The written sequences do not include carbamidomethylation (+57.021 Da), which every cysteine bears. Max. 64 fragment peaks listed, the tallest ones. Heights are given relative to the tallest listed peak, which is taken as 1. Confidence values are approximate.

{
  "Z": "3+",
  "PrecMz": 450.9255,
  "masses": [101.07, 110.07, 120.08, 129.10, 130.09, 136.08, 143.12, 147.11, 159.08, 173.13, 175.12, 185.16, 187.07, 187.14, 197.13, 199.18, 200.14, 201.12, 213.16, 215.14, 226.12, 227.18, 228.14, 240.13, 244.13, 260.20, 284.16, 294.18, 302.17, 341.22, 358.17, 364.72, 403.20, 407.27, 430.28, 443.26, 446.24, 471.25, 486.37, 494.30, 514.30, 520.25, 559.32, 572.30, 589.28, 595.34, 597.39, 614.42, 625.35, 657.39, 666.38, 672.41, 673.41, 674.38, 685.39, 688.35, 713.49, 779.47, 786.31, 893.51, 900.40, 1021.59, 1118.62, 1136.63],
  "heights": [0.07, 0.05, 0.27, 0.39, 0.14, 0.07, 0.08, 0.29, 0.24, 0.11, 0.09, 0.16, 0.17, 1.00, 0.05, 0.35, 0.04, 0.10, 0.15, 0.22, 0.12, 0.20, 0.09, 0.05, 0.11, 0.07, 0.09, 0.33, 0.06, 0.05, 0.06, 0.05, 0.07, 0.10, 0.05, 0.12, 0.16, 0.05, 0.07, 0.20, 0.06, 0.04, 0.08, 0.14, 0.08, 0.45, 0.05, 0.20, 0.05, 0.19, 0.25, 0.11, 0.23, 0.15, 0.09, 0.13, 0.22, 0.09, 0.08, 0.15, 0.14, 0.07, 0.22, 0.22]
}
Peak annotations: F immonium at 120.08, y1-H2O at 129.10, y1-NH3 at 130.09, y1 at 147.11, internal-SL-CO at 173.13, a2 at 187.14, b2-H2O at 197.13, internal-NL-CO at 200.14, internal-SL at 201.12, b2 at 215.14, internal-NL at 228.14, internal-DK at 244.13, y2 at 294.18, a3 at 302.17, internal-DKN at 358.17, y3 at 407.27, internal-LDKN at 471.25, y4 at 494.30, b5 at 572.30, y5 at 595.34, a6 at 657.39, y6 at 666.38, b6 at 685.39, y7 at 779.47, y8 at 893.51, y9 at 1021.59, y10-H2O at 1118.62, y10 at 1136.63
Proposed peptide: TLDKNLATSLFK
Assignment confidence: very high
Could also be: nothing close
Modified residues: none | Formula: C61H103N15O19 | Calculated monoisotopic mass: 1349.7555 Da | Precursor mass error: -0.6 ppm

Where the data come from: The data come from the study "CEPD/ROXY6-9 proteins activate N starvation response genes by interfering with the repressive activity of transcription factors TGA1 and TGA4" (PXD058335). The material is from Arabidopsis thaliana. Sample conditions: strain: Col-0; material: root; treatment: biotin 150 µM, 1 h; extract: streptavidin pull-down of biotinylated proteins. The digestion used trypsin. Instrument | Q Exactive HF. The peak lists were processed by MaxQuant, which moves fragments of known charge to their 1+ m/z.